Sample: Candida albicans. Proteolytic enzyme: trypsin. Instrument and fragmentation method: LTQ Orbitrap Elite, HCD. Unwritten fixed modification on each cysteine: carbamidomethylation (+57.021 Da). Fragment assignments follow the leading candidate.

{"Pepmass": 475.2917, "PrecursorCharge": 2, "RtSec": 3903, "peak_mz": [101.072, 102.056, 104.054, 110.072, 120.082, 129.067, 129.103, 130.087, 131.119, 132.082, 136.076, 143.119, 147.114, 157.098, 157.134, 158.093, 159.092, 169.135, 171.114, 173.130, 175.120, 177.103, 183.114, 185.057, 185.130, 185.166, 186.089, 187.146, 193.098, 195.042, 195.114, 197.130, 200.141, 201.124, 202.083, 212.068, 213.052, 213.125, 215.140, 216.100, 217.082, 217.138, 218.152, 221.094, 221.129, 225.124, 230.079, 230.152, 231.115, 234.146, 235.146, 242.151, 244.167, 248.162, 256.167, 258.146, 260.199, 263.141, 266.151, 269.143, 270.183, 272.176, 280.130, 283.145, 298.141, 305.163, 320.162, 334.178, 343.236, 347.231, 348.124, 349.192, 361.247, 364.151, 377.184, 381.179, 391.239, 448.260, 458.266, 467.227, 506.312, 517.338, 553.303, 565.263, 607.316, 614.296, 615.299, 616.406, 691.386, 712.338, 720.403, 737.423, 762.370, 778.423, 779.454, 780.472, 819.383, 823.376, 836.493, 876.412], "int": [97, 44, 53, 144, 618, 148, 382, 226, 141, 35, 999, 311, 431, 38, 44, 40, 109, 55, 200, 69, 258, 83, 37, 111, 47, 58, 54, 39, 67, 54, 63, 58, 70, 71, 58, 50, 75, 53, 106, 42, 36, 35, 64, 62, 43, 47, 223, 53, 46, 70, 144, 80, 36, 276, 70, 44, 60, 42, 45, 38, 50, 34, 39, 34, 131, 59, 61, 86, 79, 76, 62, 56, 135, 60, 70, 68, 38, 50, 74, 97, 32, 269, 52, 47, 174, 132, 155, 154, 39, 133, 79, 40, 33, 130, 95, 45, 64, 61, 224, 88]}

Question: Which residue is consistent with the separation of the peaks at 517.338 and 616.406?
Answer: Subtraction gives 99.068, which matches the residue mass of valine (V) (99.068).

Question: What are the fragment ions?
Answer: 129.103 (y1-H2O), 130.087 (y1-NH3), 136.076 (Y immonium), 143.119 (a2), 147.114 (y1), 171.114 (b2), 230.152 (y2-H2O), 248.162 (y2), 256.167 (int(VGV)), 270.183 (int(GVI)), 320.162 (int(GYV)), 334.178 (b3), 343.236 (y3-H2O), 361.247 (y3), 377.184 (int(GYVG)), 517.338 (y5), 616.406 (y6), 836.493 (y8)

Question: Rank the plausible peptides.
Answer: LGYVGVITK
How sure: confident, 99%

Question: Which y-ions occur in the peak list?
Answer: y1, y2, y3, y5, y6 and y8.

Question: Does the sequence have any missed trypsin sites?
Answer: The peptide contains none.

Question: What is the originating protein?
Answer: dynamin GTPase (MGM1, Q5AFB7), residues 418 to 426.